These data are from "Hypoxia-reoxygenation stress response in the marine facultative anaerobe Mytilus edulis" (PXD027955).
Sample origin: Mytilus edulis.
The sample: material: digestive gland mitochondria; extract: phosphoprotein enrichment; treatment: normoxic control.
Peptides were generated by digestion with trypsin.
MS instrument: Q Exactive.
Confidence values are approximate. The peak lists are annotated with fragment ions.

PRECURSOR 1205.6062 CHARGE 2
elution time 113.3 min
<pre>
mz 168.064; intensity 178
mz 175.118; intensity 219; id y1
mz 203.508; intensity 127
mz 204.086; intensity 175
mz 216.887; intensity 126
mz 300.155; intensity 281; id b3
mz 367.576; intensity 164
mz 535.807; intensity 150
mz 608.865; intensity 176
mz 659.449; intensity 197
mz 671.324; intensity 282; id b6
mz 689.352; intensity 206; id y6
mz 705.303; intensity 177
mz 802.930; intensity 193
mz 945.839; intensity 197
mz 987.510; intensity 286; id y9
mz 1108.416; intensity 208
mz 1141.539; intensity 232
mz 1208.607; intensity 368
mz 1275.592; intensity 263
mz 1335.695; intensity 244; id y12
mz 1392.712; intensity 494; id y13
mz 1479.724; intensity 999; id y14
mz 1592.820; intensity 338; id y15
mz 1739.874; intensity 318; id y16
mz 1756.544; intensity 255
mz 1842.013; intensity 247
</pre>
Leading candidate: LADLEEFISGPNHANITQVADR
Reliability: strong, 90%
Elemental formula: C104H164N30O36
Monoisotopic mass: 2409.1925 Da
Mass error: +2.2 ppm
Bonds covered: 9 of 21
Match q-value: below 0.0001
Order taken from the database: L1-D3, L4-E6, P11-H13, A14-I16, T17-D21